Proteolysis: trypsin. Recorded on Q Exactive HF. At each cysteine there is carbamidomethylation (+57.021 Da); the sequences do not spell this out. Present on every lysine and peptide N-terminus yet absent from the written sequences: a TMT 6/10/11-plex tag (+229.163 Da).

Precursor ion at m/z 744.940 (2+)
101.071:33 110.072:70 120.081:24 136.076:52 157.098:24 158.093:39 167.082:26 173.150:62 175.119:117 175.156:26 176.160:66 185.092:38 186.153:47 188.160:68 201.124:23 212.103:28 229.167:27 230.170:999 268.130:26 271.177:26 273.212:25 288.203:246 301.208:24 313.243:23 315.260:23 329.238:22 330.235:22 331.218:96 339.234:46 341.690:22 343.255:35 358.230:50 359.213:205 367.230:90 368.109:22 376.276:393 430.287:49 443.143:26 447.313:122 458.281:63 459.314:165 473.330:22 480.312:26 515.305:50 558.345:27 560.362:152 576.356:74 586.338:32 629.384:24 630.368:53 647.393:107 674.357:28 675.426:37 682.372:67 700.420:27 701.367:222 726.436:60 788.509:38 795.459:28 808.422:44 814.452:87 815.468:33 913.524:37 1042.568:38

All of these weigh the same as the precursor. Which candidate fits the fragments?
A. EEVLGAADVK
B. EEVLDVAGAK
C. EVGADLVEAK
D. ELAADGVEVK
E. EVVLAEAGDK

C. Compare the matched b and y ions: 3 for A, 5 for B, 13 for C, 2 for D and 3 for E.

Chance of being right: 0.99
Peak assignments:
230.170: tag ion
331.218: a1
359.213: b1
376.276: y1
430.287: a2
447.313: y2
458.281: b2
515.305: b3
558.345: y3-H2O
576.356: y3
586.338: b4
675.426: y4
701.367: b5
788.509: y5
814.452: b6
913.524: b7
1042.568: b8